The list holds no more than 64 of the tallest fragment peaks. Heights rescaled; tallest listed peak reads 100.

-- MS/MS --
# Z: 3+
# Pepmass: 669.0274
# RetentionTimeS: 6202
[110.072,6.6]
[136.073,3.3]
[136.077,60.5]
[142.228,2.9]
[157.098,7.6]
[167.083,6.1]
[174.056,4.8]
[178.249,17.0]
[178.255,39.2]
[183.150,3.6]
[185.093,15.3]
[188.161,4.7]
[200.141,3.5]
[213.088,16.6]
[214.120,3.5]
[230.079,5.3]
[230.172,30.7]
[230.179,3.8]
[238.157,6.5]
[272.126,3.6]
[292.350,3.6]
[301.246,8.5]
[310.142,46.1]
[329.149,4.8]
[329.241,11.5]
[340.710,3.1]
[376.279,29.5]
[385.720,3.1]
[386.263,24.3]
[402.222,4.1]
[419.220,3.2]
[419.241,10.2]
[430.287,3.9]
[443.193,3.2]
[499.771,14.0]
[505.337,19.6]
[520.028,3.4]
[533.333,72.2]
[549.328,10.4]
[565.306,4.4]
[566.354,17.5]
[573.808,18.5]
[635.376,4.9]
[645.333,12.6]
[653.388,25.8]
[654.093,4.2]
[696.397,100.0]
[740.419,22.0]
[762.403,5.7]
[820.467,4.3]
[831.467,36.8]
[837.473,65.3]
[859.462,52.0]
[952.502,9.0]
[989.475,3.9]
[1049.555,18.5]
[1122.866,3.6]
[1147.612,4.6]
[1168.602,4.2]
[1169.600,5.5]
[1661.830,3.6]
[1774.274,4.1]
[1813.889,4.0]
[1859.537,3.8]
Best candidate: [TMT6plex]-VGFYYPPDPSSW[Trp->Kynurenin]K[TMT6plex] 0.90
Modified residues: a TMT 6/10/11-plex tag on the N-terminus, oxidation to kynurenine on W12 and a TMT 6/10/11-plex tag on K13 | Chemical formula: C91[13C]8H139N17[15N]2O25 | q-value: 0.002 | Source protein: D-lactate dehydrogenase (Cytochrome) (Dhaf_4382, B8FVI5) | Position in protein: 124-136 | Protein's organism: Desulfitobacterium hafniense
Interpreted peaks:
376.279	y1 +K[TMT6plex]
566.354	y2 +W[Trp->Kynurenin]
653.388	y3 +S
740.419	y4 +S
837.473	y5 +P
419.241	y5²⁺
952.502	y6 +D
1049.555	y7 +P
573.808	y8²⁺ +P
329.241	b1 +[TMT6plex]-V
386.263	b2 +G
533.333	b3 +F
696.397	b4 +Y
859.462	b5 +Y
1168.602	b8 +PPD
549.328	y2-NH3
635.376	y3-H2O
301.246	a1
505.337	a3
831.467	a5
157.098	internal PS-CO
167.083	internal PS-H2O
185.093	internal PS
213.088	internal PD
272.126	internal PSS
310.142	internal PPD
136.077	Y immonium
230.172	cleaved tag
1169.600	b8 M+1

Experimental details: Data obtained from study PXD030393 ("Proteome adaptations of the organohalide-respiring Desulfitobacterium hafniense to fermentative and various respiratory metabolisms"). Sample species: Desulfitobacterium hafniense DCB-2. The sample: strain: DCB-2; material: cells; extract: OFF-Gel peptide fraction; fraction: 04. Proteolysis: trypsin. Peptides were fragmented with HCD and the spectra were recorded on Orbitrap Fusion Lumos.